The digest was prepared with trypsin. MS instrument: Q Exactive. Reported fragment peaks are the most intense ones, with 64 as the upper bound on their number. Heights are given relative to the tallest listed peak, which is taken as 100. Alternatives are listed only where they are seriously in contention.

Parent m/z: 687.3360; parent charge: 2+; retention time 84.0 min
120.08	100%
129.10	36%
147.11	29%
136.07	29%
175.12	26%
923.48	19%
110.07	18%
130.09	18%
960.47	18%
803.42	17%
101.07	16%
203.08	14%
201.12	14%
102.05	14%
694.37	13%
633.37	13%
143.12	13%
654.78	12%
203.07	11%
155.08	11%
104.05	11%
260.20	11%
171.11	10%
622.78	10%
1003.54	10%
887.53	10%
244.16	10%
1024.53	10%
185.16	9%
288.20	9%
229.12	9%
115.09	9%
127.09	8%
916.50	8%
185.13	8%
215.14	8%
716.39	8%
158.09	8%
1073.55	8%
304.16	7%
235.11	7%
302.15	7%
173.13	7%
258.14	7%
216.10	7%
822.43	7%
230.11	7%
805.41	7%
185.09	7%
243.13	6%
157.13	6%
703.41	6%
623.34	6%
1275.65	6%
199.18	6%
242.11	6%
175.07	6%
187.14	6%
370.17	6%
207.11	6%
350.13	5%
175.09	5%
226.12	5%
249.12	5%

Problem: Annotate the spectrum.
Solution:
| m/z | ion |
|---|---|
| 101.07 | Q immonium |
| 102.05 | E immonium |
| 120.08 | F immonium |
| 129.10 | y1-H2O |
| 130.09 | y1-NH3 |
| 147.11 | y1 |
| 175.07 | a2 |
| 203.07 | b2 |
| 260.20 | y2 |
| 350.13 | b3 |
| 623.34 | y5 |
| 694.37 | y6 |
| 805.41 | y7-NH3 |
| 822.43 | y7 |
| 923.48 | y8 |
| 1024.53 | y9 |

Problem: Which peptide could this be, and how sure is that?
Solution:
* SDFTTQASFEIK (prob. 0.99)

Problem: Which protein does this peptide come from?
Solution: Pyruvate dehydrogenase E1 component subunit alpha (pdha1a, A0A671TQF2), residues 41 to 52.

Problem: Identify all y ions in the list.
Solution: y1, y2, y5, y6, y7, y8 and y9.

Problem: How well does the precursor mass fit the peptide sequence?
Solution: That is an error of +4.6 ppm, since the calculated m/z is 687.3328.

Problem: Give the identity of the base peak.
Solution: For m/z 120.08, the assignment is F immonium: the immonium ion of phenylalanine.